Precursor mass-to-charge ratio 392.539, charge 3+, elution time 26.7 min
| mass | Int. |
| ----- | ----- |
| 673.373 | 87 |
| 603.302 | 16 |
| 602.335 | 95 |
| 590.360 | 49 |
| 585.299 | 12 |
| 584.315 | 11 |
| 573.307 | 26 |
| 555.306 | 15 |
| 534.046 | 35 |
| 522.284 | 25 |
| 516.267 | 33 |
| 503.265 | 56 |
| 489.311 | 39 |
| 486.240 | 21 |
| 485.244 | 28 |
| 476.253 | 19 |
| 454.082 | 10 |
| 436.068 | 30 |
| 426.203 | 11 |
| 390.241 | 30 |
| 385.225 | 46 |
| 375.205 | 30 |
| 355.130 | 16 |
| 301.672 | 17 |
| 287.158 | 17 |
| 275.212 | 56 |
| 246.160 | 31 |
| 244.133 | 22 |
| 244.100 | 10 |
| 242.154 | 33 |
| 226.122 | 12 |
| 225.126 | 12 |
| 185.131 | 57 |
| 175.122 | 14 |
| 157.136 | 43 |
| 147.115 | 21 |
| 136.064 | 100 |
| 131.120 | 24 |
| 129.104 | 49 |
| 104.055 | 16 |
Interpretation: RVEMSPTEAR, 99%
Modified residues: none | Bonds covered: 7 of 9 | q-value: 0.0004 | From protein: DNA-binding response regulator (phoP, A0A1D2KWI1) | Organism: Brochothrix thermosphacta | Neutral mass: 1174.595 Da
What each peak is:
104.06 imm M
175.12 y1
246.16 y2
287.16 y5 2+
375.21 y3
385.23 b3
476.25 y4
516.27 b4
573.31 y5
603.30 b5

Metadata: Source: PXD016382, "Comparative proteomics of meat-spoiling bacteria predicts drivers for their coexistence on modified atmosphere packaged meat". Experimental condition: material: bacterial cells; medium: meat simulation medium; time: exponential growth phase. Cleaved with trypsin. Recorded with HCD fragmentation (instrument: Q Exactive HF-X).